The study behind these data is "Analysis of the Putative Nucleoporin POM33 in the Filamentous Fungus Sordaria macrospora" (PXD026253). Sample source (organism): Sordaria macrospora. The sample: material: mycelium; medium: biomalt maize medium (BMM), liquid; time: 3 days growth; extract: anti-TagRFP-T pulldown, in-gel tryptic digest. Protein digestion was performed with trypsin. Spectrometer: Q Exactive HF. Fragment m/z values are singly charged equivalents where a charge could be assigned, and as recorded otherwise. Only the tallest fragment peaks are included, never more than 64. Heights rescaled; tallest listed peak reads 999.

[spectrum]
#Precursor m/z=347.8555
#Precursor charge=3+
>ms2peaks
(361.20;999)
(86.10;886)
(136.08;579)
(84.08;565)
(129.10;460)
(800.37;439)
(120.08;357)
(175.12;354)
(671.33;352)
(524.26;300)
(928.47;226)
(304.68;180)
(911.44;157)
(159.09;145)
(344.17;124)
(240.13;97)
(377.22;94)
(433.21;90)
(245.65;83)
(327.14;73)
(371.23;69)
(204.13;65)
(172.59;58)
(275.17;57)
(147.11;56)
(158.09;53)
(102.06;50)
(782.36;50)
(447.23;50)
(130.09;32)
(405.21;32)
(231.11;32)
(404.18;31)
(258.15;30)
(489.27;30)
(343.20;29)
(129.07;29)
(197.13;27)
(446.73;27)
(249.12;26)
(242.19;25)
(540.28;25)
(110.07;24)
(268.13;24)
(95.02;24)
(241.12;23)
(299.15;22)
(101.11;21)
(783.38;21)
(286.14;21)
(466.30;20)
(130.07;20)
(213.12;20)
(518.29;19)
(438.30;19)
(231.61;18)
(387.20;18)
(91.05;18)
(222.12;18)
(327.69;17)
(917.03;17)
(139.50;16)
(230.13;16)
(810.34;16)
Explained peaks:
175.12 → y1 +R
361.20 → y2 +W
524.26 → y3 +Y
671.33 → y4 +F
800.37 → y5 +E
928.47 → y6 +K
242.19 → b2 +IK
371.23 → b3 +E
518.29 → b4 +F
158.09 → y1-NH3
344.17 → y2-NH3
172.59 → y2-NH3++
782.36 → y5-H2O
911.44 → y6-NH3
240.13 → int KE-H2O
258.15 → int KE
387.20 → int KEF-H2O
405.21 → int KEF
84.08 → immonium K-NH3
86.10 → immonium L/I
101.11 → immonium K
102.06 → immonium E
120.08 → immonium F
136.08 → immonium Y
159.09 → immonium W
First choice: IKEFYWR (0.99)
Chemical formula: C52H72N12O11
Share of listed intensity explained: 76%
Bond coverage: 6 of 6
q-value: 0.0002
From protein: Fatty acid synthase subunit beta (SMACR_00840, A0A8S8ZKQ6)
Taxon: Sordaria macrospora
Neutral mass: 1040.545 Da
Order not shown by the fragments: none